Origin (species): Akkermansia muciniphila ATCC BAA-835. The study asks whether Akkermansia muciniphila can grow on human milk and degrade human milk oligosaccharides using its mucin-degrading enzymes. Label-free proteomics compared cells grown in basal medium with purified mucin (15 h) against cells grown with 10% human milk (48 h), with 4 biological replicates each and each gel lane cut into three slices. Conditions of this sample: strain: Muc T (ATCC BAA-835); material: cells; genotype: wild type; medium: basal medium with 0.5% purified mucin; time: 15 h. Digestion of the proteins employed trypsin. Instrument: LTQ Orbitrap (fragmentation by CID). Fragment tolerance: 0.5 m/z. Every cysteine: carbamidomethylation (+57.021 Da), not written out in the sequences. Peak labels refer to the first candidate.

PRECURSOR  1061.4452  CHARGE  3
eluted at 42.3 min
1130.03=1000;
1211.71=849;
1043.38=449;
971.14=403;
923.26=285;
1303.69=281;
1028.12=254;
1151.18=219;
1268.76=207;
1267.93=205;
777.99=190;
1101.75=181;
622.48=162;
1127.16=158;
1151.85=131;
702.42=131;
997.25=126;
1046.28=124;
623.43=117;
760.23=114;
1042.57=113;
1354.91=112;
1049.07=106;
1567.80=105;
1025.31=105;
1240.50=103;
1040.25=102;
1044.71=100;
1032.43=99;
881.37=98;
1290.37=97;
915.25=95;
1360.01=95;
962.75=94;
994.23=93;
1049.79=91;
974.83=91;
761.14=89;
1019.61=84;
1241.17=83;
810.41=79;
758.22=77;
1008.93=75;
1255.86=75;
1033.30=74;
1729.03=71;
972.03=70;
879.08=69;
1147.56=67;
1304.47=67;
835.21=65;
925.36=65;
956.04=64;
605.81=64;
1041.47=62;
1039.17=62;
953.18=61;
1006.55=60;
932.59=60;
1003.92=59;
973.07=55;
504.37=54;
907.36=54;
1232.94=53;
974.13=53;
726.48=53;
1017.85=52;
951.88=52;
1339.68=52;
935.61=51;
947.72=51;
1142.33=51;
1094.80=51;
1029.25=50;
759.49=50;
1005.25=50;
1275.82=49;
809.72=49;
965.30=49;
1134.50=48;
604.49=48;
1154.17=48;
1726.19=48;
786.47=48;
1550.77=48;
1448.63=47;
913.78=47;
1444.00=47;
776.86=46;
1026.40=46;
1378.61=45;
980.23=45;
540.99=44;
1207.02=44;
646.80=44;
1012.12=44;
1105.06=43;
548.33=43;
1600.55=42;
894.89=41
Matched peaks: 504.37 [y(4)]; 702.42 [y(6)]; 881.37 [b(8)]; 923.26 [y(16) 2+]; 971.14 [y(17) 2+]; 994.23 [b(18) 2+ or y(8)]; 1019.61 [y(18)-H2O 2+]; 1042.57 [b(19)-H2O 2+]; 1151.85 [y(20) 2+]; 1241.17 [b(22) 2+]; 1290.37 [y(22) 2+]; 1354.91 [y(23) 2+]; 1600.55 [y(14)]
Rank 1: GVDSDEDYVFNPEDFEAGDSYEPTPEMK
P(correct): 90%
Close rivals: none found
Error: +8.4 ppm; Intensity explained: 16%; Bonds covered: 8 of 27; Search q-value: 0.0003; Source protein: Pseudouridine synthase (Amuc_0242, B2UMD6); Measured neutral mass: 3181.314 Da